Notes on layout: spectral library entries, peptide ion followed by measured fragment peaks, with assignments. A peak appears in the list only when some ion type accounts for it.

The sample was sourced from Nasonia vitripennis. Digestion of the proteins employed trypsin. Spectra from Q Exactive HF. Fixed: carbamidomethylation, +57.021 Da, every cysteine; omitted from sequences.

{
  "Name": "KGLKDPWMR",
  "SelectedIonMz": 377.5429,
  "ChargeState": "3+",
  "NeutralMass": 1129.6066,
  "mz_array": [84.081, 86.097, 158.092, 159.090, 175.119, 263.155, 295.149, 299.206, 306.159, 371.866, 404.227, 414.234, 492.236, 501.764, 589.291, 704.316],
  "intensity_array": [79, 100, 5, 7, 28, 19, 27, 5, 21, 5, 5, 14, 22, 11, 42, 8],
  "assignment": ["Imm-K-NH3", "Imm-L/I", "y1-NH3", "Imm-W", "y1", "b5-NH3^2", "y4^2", "b3", "y2", "prec-NH3^3", "b7-H2O^2", "internal GLKD", "y3", "y8^2", "y4", "y5"]
}
Match confidence: 0.99

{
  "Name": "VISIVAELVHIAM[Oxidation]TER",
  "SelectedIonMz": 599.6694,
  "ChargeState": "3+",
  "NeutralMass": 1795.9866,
  "mz_array": [175.119, 185.165, 213.159, 282.181, 300.154, 300.190, 559.277, 607.811, 623.272, 643.334, 692.865, 718.360, 736.363, 760.923, 792.924, 809.424, 873.421, 908.491, 972.483, 1021.570, 1085.571],
  "intensity_array": [31, 100, 31, 22, 9, 20, 10, 9, 13, 16, 17, 19, 16, 13, 32, 25, 37, 9, 14, 9, 10],
  "assignment": ["y1", "a2", "b2", "b3-H2O", "internal VAE", "b3", "y5-CH4SO", "y10^2", "y5", "y11^2", "y12^2", "y6-H2O", "y6", "y14-CH4SO^2", "y14^2", "y7-CH4SO", "y7", "y8-CH4SO", "y8", "y9-CH4SO", "y9"]
}
Match confidence: 0.99

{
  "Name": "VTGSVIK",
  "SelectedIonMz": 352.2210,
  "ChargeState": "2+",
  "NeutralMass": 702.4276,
  "mz_array": [72.081, 74.060, 84.081, 86.097, 129.102, 130.086, 147.112, 169.097, 173.128, 185.165, 187.108, 201.123, 213.160, 215.138, 226.118, 244.129, 258.144, 260.197, 327.165, 345.175, 357.212, 503.319, 604.365],
  "intensity_array": [74, 3, 16, 100, 33, 8, 20, 4, 22, 27, 3, 16, 5, 7, 6, 7, 3, 10, 4, 4, 1, 15, 17],
  "assignment": ["Imm-V", "Imm-T", "Imm-K-NH3", "Imm-L/I", "y1-H2O", "y1-NH3", "y1", "internal SV-H2O", "a2", "internal VI-CO", "internal SV", "b2", "internal VI", "y4-NH3^2", "internal GSV-H2O", "internal GSV", "b3", "y2", "b4-H2O", "b4", "internal GSVI", "y5", "y6"]
}
Match confidence: 0.99

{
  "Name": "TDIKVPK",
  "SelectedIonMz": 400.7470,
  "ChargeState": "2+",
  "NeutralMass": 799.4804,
  "mz_array": [70.066, 72.081, 74.061, 84.081, 86.097, 129.102, 130.086, 147.113, 189.087, 197.128, 199.069, 217.081, 226.154, 242.184, 244.165, 292.709, 330.163, 341.253, 343.234, 350.221, 391.740, 456.281, 471.328, 539.316, 557.324, 584.413, 699.432],
  "intensity_array": [25, 31, 51, 54, 89, 100, 29, 47, 32, 4, 4, 49, 24, 12, 79, 28, 4, 7, 22, 14, 12, 19, 17, 8, 14, 20, 3],
  "assignment": ["Imm-P", "Imm-V", "a1", "Imm-K-NH3", "Imm-L/I", "y1-H2O", "y1-NH3", "y1", "a2", "internal VP", "b2-H2O", "b2", "y2-H2O", "internal IK", "y2", "y5^2", "b3", "internal IKV", "y3", "y6^2", "prec-H2O^2", "internal DIKV", "y4", "b5-H2O", "b5", "y5", "y6"]
}
Match confidence: 0.99